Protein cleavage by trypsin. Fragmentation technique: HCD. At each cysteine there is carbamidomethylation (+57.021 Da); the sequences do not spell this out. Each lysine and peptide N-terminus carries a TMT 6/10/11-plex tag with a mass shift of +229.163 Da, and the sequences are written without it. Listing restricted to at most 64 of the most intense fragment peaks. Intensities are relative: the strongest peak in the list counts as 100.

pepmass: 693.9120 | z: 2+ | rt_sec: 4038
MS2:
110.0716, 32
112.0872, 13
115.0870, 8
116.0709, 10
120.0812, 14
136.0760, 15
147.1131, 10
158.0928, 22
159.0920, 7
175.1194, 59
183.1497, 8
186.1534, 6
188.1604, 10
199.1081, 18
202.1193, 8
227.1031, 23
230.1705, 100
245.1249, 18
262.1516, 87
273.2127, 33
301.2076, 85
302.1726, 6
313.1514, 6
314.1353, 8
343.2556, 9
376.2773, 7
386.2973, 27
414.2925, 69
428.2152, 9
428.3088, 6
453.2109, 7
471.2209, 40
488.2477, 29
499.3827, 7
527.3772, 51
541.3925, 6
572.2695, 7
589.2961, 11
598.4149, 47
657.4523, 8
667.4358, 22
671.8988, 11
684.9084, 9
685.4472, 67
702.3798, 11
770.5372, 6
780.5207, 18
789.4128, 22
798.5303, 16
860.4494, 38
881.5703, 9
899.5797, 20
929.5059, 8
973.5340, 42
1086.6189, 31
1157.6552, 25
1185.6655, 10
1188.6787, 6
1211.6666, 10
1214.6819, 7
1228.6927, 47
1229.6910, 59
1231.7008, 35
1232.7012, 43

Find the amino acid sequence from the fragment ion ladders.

The precursor's neutral mass is 1385.809 Da, given m/z 693.9120 and charge 2+.

Stepping through the y ions from the C-terminus, beginning from water plus a proton (19.018):
y1 175.1194: +156.1016 = R
y2 262.1516: +87.0322 = S
y4 488.2477: +226.0961 = a gap that could be E + P
y5 589.2961: +101.0484 = T
y6 702.3798: +113.0837 = L/I
y7 789.4128: +87.0330 = S
y8 860.4494: +71.0366 = A
y9 973.5340: +113.0846 = L/I
y10 1086.6189: +113.0849 = L/I
Remainder from the last y ion to MH+: 300.20 = A with the terminal +229.16

b series, read from the N-terminus, beginning at a proton (1.007):
b1 301.2076: +300.2003 = A with the terminal +229.16
b2 414.2925: +113.0849 = L/I
b3 527.3772: +113.0847 = L/I
b4 598.4149: +71.0377 = A
b5 685.4472: +87.0323 = S
b6 798.5303: +113.0831 = L/I
b7 899.5797: +101.0494 = T

From these steps alone: ALLASLT<226.0961>SR. Read L as L or I.

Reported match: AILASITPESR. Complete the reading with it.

PE weighs 226.095, for the gap of 226.0961.
Peptide mass: 1385.808 Da (calculated).

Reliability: 99%
Marked peaks: 230.1705 -> cleaved tag | 262.1516 -> y2 | 301.2076 -> b1 | 414.2925 -> b2 | 685.4472 -> b5 | 175.1194 -> y1 | 527.3772 -> b3 | 598.4149 -> b4 | 973.5340 -> y9 | 471.2209 -> y4-17 | 860.4494 -> y8 | 273.2127 -> a1 | 1086.6189 -> y10 | 488.2477 -> y4 | 386.2973 -> a2 | 227.1031 -> int PE | 789.4128 -> y7 | 158.0928 -> y1-17 | 667.4358 -> b5-18 | 899.5797 -> b7 | 780.5207 -> b6-18 | 245.1249 -> y2-17 | 199.1081 -> int TP | 798.5303 -> b6 | 112.0872 -> immonium R-17 | 589.2961 -> y5 | 702.3798 -> y6 | 684.9084 -> precursor-18^2+ | 881.5703 -> b7-18 | 314.1353 -> int PES | 657.4523 -> a5 | 572.2695 -> y5-17 | 499.3827 -> a3 | 770.5372 -> a6 | 302.1726 -> int SIT